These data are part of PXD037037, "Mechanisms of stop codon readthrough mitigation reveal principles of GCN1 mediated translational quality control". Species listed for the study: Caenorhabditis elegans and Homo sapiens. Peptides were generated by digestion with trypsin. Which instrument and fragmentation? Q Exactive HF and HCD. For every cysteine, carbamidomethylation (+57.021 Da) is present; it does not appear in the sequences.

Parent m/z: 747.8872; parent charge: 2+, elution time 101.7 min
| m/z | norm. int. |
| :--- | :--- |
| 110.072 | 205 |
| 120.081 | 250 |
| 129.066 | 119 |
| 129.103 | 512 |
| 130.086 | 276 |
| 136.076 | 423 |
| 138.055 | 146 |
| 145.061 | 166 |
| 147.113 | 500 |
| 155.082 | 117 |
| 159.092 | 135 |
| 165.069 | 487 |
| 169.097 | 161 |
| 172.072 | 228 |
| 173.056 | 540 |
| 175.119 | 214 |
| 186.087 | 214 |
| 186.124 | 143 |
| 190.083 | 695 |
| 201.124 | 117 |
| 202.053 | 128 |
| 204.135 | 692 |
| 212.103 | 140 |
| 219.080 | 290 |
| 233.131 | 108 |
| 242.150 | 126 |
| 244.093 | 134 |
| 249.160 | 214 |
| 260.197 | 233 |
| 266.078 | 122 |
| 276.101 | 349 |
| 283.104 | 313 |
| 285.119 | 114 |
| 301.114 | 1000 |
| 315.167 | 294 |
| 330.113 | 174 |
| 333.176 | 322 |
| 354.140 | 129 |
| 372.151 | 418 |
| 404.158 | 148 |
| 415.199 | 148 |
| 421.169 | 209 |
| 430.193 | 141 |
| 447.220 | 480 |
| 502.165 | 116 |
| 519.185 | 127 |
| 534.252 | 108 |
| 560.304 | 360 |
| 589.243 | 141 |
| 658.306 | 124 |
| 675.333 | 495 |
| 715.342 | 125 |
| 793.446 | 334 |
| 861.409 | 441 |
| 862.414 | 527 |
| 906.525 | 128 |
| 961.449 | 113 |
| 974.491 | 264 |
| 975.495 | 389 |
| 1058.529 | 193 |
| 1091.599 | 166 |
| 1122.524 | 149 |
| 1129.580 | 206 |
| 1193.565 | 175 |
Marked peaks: 129.103: y1-H2O; 147.113: y1; 136.076: imm(Y); 276.101: b2; 793.446: y6; 130.086: y1-NH3; 260.197: y2; 1091.599: y9; 404.158: b3; 589.243: b5; 212.103: b2-CH4SO; 906.525: y7
Ranking:
  M[+15.9949]QQNAIYQEIIK, 99%
Formula: C65H107N17O21S | Calculated mass: 1493.7548 Da | Explained intensity: 20% | Protein match: Eukaryotic translation initiation factor 3 subunit A (egl-45, P34339) | Residues: 654-665 | Taxon: Caenorhabditis elegans | Precursor neutral mass: 1493.760 Da
Apparently also in the isolation window: DGQAM[+15.9949]LWDLNEGK/2 at m/z 746.84, with 173.056: b2; 204.135: y2; 301.114: b3; 333.176: y3; 372.151: b4; 447.220: y4; 519.185: b5; 560.304: y5; 675.333: y6; 861.409: y7; 974.491: y8